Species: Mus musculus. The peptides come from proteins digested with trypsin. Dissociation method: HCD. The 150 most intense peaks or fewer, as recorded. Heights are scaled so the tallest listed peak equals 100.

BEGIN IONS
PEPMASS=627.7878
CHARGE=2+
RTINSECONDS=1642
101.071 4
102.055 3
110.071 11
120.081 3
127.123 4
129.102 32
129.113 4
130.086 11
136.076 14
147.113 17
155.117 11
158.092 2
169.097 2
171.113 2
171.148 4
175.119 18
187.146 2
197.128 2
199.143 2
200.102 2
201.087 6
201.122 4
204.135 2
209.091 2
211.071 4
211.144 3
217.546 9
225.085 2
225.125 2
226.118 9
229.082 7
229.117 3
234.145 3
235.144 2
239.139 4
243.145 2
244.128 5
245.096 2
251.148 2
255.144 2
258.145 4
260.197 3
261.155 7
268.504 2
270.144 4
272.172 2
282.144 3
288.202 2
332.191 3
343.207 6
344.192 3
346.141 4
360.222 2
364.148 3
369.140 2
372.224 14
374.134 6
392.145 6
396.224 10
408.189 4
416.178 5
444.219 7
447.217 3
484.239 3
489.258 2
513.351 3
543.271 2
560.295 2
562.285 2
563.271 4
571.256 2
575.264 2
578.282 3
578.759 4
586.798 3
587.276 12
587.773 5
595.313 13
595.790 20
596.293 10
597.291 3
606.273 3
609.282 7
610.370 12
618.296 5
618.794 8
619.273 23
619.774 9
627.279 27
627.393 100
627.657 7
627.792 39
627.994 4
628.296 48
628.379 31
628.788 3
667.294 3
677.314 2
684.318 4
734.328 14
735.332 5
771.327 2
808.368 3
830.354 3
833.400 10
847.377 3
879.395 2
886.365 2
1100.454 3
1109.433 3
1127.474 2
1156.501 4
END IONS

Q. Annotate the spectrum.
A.
| m/z | ion |
|---|---|
| 129.102 | y1-H2O |
| 619.273 | prec-NH3(2+) |
| 595.790 | prec-CH4SO(2+) |
| 147.113 | y1 |
| 136.076 | Imm-Y |
| 130.086 | y1-NH3 |
| 155.117 | b1 |
| 596.293 | prec-CH4SO(2+)+i |
| 619.774 | prec-NH3(2+)+i |
| 261.155 | y2 |
| 244.128 | y2-NH3 |
| 270.144 | b2 |
| 684.318 | b6 |
| 127.123 | a1 |
| 408.189 | y3 |
| 346.141 | internal EAY-H2O |
| 830.354 | b7-NH3 |
| 484.239 | b4 |
| 364.148 | internal EAY |
| 102.055 | Imm-E |
| 1100.454 | y9 |
| 667.294 | b6-NH3 |
| 344.192 | y3-CH4SO |
| 847.377 | b7 |
| 771.327 | y6 |
| 571.256 | y4 |
| 243.145 | y2-H2O |
| 886.365 | y7 |

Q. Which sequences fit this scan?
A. (+26.02)-KDVDEAYM(+15.99)NK - very likely, 85%

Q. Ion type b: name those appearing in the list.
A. b1, b2, b4, b6 and b7.

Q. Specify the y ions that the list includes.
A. y1, y2, y3, y4, y6, y7 and y9.

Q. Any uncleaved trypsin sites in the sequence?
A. 1 missed, following K1.